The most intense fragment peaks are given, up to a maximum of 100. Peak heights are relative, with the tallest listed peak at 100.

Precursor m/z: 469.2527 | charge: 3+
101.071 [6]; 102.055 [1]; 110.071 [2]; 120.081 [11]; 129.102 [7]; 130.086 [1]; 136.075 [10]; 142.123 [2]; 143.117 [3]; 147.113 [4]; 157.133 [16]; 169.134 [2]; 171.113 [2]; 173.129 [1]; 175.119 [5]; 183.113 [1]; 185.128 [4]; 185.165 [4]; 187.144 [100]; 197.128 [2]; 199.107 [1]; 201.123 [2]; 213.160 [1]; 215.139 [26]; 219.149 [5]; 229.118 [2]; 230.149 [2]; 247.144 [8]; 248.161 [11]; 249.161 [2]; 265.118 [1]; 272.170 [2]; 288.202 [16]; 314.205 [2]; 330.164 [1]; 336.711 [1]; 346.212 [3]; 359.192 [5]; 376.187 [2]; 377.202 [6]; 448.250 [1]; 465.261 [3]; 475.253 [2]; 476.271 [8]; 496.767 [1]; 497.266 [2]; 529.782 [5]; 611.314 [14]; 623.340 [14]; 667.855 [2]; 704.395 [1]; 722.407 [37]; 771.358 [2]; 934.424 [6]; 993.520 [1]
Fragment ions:
- y1 +R, 175.119
- y2 +L, 288.202
- y5 2+ +IRD, 336.711
- y7 2+ +QE, 465.261
- y8 2+ +E, 529.782
- y9 2+ +Y, 611.314
- y10 2+ +L, 667.855
- b2 +AL, 185.128
- a2, 157.133
- immonium Q, 101.071
- immonium E, 102.055
- immonium Y, 136.075
Top candidate: ALYEQEIRDLR [firm]
Chemical formula: C61H100N18O20
Theoretical neutral mass: 1404.7361 Da
Precursor error: +0.1 ppm
Explained intensity: 22%
Bonds covered: 7 of 10
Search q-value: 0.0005
From protein: Neurofilament light polypeptide (NEFL, P07196)
Species: Homo sapiens
Observed mass: 1404.736 Da
Probable co-eluting peptide: TIVFVETK (2+, m/z 468.77): y1 147.113, b2 215.139, y2 248.161, b3 314.205, y3 377.202, y4 476.271, y5 623.340, y6 722.407

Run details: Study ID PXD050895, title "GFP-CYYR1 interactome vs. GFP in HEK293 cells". Species of origin: Homo sapiens. Sample details: strain: HEK293; material: cell lysate; extract: GFP-Trap affinity pull-down. The digest was prepared with trypsin. Measured on Q Exactive HF-X (HCD).